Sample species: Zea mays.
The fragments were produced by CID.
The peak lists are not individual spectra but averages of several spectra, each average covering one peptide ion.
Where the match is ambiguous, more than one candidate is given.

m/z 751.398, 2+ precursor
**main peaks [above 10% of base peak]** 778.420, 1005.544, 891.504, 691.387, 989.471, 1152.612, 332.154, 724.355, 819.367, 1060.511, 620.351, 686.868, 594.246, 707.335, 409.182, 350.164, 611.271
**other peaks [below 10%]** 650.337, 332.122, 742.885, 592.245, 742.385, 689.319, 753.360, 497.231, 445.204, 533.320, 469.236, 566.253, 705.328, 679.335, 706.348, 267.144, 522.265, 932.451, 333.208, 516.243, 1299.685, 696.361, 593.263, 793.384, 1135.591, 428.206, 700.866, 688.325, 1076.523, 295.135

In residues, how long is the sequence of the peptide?
The peptide is 14 residues long.

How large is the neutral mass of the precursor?
Mass (neutral) 1500.781 Da, computed as (m/z − 1.00728) × 2.

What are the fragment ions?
{"y3 +VSK": 333.208, "y5 +SI": 533.320, "y6 +S": 620.351, "y7 +A": 691.387, "y8 +S": 778.420, "y9 +I": 891.504, "y10 +N": 1005.544, "y11 +F": 1152.612, "y12 +F": 1299.685, "y12^2+": 650.337, "y13^2+ +T": 700.866, "b3 +TTF": 350.164, "b4 +F": 497.231, "b5 +N": 611.271, "b6 +I": 724.355, "y11-17": 1135.591, "b3-18": 332.154, "b5-18": 593.263, "b5-17": 594.246, "b6-18": 706.348, "b6-17": 707.335, "b7-18": 793.384, "a4": 469.236, "a6": 696.361, "prec-18^2+": 742.385, "internal FF-28": 267.144, "internal FF": 295.135, "internal FFN": 409.182, "internal FFNI": 522.265, "prec-18^2+ isotope": 742.885}

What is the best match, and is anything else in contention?
TTFFNISASSIVSK
Estimated probability: 0.99

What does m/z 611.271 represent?
At m/z 611.271 the ion is b5, which denotes the first 5 residues (TTFFN), charge 1+.

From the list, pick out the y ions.
y3, y5, y6, y7, y8, y9, y10, y11, y12 and y13.

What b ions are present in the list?
b3, b4, b5 and b6.